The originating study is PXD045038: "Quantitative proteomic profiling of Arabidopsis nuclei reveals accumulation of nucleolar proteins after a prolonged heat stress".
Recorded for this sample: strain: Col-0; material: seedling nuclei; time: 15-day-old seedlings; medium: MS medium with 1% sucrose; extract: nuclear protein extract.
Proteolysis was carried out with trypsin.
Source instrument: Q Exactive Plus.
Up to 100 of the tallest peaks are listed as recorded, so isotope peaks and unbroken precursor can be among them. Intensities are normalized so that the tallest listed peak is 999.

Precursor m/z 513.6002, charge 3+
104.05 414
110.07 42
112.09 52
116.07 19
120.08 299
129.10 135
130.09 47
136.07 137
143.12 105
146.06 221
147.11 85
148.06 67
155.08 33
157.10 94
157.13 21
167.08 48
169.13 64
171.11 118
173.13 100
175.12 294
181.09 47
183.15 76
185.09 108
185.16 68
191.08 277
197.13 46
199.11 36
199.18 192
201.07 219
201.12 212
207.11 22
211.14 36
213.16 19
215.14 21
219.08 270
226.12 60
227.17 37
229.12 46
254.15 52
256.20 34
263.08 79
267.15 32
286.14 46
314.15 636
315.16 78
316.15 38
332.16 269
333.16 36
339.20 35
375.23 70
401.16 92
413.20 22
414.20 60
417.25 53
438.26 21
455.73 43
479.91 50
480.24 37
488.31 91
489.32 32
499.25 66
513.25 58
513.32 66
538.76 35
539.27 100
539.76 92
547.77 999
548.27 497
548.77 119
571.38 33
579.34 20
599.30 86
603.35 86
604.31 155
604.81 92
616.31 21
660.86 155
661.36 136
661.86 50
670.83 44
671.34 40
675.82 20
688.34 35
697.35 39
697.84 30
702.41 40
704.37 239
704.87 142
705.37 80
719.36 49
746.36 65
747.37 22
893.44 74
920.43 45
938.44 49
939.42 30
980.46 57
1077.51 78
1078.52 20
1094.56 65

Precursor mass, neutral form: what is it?
It comes to 1537.779 Da, via (m/z − 1.00728) × 3.

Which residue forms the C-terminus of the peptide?
The residue is arginine (R).

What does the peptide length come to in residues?
It has 13 residues.

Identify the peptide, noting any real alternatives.
MSLIPSFFGNNRR
Reliability: very high, 99%

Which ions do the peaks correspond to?
104.05 [imm M], 112.09 [imm R-NH3], 120.08 [imm F], 157.10 [internal-PS-CO], 167.08 [internal-PS-H2O], 173.13 [internal-SL-CO], 175.12 [y1], 183.15 [internal-IP-CO], 185.09 [internal-PS], 191.08 [a2], 199.18 [internal-LI-CO], 201.07 [b2-H2O], 201.12 [internal-SL], 211.14 [internal-IP], 219.08 [b2], 227.17 [internal-LI], 314.15 [b3-H2O], 315.16 [b3-H2O isotope], 332.16 [b3], 333.16 [b3 isotope], 455.73 [y7 2+], 499.25 [y8 2+], 538.76 [y9-H2O 2+], 539.27 [y9-NH3 2+], 547.77 [y9 2+], 548.27 [y9 2+ isotope], 548.77 [y9 2+ 2nd isotope], 599.30 [y5-NH3], 604.31 [y10 2+], 660.86 [y11 2+], 661.36 [y11 2+ isotope], 661.86 [y11 2+ 2nd isotope], 704.37 [y12 2+], 704.87 [y12 2+ isotope], 705.37 [y12 2+ 2nd isotope], 746.36 [y6-NH3], 980.46 [y8-NH3]

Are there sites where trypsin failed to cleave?
1; cleavage was missed after R12.

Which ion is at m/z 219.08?
That's b2 at m/z 219.08, in other words the first 2 residues (MS), charge 1+.

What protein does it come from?
17.8 kDa class I heat shock protein (HSP17.8, Q9LNW0), residues 1 to 13; number of other genes with the same peptide: 3.

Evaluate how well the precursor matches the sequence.
The m/z calculates to 513.6014, so the error is -2.3 ppm.